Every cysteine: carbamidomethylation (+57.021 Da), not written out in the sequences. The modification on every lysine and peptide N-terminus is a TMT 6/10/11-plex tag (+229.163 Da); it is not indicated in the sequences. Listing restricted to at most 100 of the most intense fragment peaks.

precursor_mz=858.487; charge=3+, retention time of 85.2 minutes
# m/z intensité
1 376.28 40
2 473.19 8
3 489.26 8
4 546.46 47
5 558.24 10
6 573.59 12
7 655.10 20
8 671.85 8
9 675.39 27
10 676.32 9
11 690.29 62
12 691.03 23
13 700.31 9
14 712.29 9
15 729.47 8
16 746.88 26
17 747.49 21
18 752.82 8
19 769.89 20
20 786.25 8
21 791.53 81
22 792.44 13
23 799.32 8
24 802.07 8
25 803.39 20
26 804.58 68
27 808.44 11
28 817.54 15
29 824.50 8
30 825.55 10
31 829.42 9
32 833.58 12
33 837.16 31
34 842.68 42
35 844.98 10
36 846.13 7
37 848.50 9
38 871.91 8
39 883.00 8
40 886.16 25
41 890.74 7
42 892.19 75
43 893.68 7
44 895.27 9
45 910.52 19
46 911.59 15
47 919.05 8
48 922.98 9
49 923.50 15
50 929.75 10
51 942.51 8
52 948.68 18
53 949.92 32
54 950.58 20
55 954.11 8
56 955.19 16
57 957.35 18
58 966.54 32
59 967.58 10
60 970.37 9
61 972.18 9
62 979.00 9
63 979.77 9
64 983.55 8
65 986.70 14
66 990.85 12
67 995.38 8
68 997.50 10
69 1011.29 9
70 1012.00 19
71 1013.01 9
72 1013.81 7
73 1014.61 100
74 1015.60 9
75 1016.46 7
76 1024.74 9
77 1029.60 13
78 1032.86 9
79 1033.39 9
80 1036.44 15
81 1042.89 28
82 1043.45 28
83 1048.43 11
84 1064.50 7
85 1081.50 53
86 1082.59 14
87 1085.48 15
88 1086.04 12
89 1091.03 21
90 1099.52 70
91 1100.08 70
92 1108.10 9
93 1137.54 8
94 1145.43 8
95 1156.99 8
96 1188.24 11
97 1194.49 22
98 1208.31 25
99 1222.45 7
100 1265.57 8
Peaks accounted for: 376.28 y1 | 489.26 y2 | 546.46 y3 | 675.39 y4 | 803.39 y5 | 966.54 y6 | 1081.50 y7 | 892.19 y13^2 | 948.68 y14^2 | 791.53 b5 | 573.59 b8^2 | 655.10 b9^2 | 690.29 b10^2 | 746.88 b11^2 | 804.58 b12^2 | 886.16 b13^2 | 949.92 b14^2 | 1014.61 b15^2 | 1100.08 b17^2 | 1064.50 y7-NH3 | 883.00 y13-H2O^2 | 676.32 y4 M+1 | 792.44 b5 M+1 | 967.58 y6 M+1 | 1082.59 y7 M+1
Top candidate: VLHVIPQEYAIDYQEGIK, firm, 99%
Elemental formula: C114[13C]8H191N25[15N]2O33 | Monoisotopic mass: 2572.4307 Da | Share of listed intensity explained: 47% | Bond coverage: 12 of 17 | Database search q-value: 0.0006 | Protein match: Cell division protein FtsA (ftsA, P0ABH2) | Organism: Escherichia coli | Order taken from the database: V1-V4, P6-E8

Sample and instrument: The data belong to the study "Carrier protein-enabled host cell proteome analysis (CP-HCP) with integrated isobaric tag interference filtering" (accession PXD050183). This one is from Escherichia coli. The study tests how a high-abundance recombinant protein (BSA) interferes with quantification of E. coli host cell proteins in TMT-multiplexed carrier-proteome experiments. It compares MS2 and MS3 (SPS with real-time search) acquisition methods and introduces an interference detection channel to flag co-isolation and co-fragmentation. Sample details: strain: DH5-alpha; material: cell lysate digest; medium: LB broth. Protease used: trypsin. Fragmentation was carried out by CID, with Orbitrap Fusion as the instrument. Fragment tolerance: 0.5 m/z.